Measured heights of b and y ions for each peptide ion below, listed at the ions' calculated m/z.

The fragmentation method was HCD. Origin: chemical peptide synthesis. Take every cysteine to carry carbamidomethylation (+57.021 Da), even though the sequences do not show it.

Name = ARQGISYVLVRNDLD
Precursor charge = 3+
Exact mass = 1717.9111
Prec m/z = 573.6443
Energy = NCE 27
# mz, Intensity, annotation
736.902, 100, b13++
844.452, 44, y7
776.405, 38, b7
793.444, 38, b14++
731.368, 35, y6
875.473, 22, b8
134.045, 19, y1
613.342, 13, b6
438.240, 12, b8++
632.300, 12, y5
388.706, 10, b7++
943.521, 9, y8
526.310, 6, b5
622.367, 6, b11++
988.557, 5, b9
679.389, 4, b12++
247.129, 3, y2
422.730, 3, y7++
494.782, 3, b9++
207.116, 2, b4++
472.264, 2, y8++
307.174, 1, b6++
$$$$

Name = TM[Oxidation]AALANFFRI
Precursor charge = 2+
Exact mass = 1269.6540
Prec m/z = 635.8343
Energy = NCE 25
# mz, Intensity, annotation
249.090, 100, b2
1022.578, 100, y9
767.420, 80, y6
320.127, 66, b3
391.165, 64, b4
880.504, 60, y7
951.541, 42, y8
696.383, 37, y5
504.249, 24, b5
570.287, 20, b10++
582.340, 16, y4
288.203, 15, y2
435.271, 15, y3
585.310, 11, y10++
575.286, 9, b6
836.397, 3, b8
689.329, 2, b7
511.793, 1, y9++
983.466, 1, b9
1169.614, 1, y10
$$$$

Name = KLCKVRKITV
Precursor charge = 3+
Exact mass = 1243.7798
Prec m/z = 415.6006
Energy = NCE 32
# mz, Intensity, annotation
502.308, 100, y8++
558.850, 92, y9++
219.134, 68, y2
118.086, 60, y1
785.481, 43, b6
843.577, 43, y7
393.244, 36, b6++
513.834, 28, b8++
715.482, 25, y6
457.292, 21, b7++
616.414, 19, y5
564.358, 18, b9++
422.292, 10, y7++
1003.608, 8, y8
$$$$